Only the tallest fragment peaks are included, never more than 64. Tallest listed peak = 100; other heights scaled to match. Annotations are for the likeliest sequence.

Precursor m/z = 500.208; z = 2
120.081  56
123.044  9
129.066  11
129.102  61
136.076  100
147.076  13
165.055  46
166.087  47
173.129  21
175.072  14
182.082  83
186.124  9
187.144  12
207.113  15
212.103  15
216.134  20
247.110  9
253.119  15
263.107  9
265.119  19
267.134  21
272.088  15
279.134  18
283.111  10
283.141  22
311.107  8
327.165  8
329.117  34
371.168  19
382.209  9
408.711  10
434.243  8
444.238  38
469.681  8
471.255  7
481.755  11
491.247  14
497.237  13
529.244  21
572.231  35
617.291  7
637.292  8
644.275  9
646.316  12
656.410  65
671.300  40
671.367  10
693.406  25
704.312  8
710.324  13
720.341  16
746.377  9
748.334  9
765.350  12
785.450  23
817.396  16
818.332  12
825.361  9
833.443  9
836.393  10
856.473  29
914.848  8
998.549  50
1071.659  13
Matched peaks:
136.076,imm. Y
182.082,y1
671.300,b7
572.231,b6
329.117,y2
283.141,int PNA
529.244,int PNAVM(ox)
265.119,y2-CH4SO
272.088,b3-H2O
175.072,b2
147.076,a2
710.324,y6
818.332,b8
646.316,y6-CH4SO
382.209,int PNAV
311.107,y2-H2O
Possible sequences:
#1 SSDPNAVM(ox)Y | very high
Mods: oxidation on M8; Elemental formula: C41H62N10O17S; Bonds covered: 5 of 8; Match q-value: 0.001; Organism: Homo sapiens; Precursor neutral mass: 998.401 Da

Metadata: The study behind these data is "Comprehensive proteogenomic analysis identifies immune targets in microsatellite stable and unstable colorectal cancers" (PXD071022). The biological material was derived from Homo sapiens. Conditions of this sample: material: primary tumor tissue (colon); clinical group: colorectal adenocarcinoma; extract: HLA class I peptides (W6/32 immunoprecipitation). The peptides were analyzed without enzymatic digestion. The mass spectrometer used for acquisition was Orbitrap Ascend.